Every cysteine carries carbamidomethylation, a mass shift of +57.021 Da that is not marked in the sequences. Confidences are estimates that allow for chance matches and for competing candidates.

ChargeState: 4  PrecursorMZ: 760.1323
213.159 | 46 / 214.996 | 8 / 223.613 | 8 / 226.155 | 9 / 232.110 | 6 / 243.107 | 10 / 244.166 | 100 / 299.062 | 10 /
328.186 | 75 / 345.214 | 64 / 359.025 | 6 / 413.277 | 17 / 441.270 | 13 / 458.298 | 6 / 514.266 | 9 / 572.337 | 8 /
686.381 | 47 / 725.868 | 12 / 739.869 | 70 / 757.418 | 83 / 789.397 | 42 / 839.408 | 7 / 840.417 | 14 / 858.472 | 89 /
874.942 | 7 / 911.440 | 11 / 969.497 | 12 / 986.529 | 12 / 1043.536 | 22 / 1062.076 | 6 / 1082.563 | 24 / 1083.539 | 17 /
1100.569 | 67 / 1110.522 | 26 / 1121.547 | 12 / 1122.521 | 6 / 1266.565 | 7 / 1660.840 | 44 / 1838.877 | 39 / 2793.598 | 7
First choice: VLDICDKEHPTGIVTCVGGQTANNLTPK
Confidence in the match: 99%
Modified residues: only the fixed ones; Formula: C128H213N37O44S2; Calculated monoisotopic mass: 3036.5009 Da; Error: -0.3 ppm; Intensity explained: 87%; Backbone bonds with an ion: 17 of 27; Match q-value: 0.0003; From protein: Carbamoyl phosphate synthase arginine-specific large chain (carB, A0A060HEI9); Taxon: Nitrososphaera viennensis
Ion assignments: y(2) (244.166), y(8) (858.472), y(7) (757.418), b(3) (328.186), b(13)^2 (739.869), y(11) (1100.569), y(3) (345.214), y(6) (686.381), b(2) (213.159), b(15)-18 (1660.840), b(14)^2 (789.397), b(16) (1838.877), b(9) (1110.522), y(11)-18 (1082.563), y(10) (1043.536), y(11)-17 (1083.539), a(4) (413.277), b(4) (441.270), y(9)-17 (969.497), y(9) (986.529), int GGQ (243.107), y(2)-18 (226.155), y(5) (572.337), y(4) (458.298)

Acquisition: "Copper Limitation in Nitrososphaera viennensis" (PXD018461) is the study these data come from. The biological source of the sample is Nitrososphaera viennensis EN76. Sample conditions: strain: EN76; material: cells; treatment: copper limitation (TETA chelator); time: 13 days; extract: TRIzol protein extract. Proteins were proteolysed with trypsin. Instrument of acquisition: Q Exactive Plus. Charge deconvolution was applied to those fragments whose charge was readable.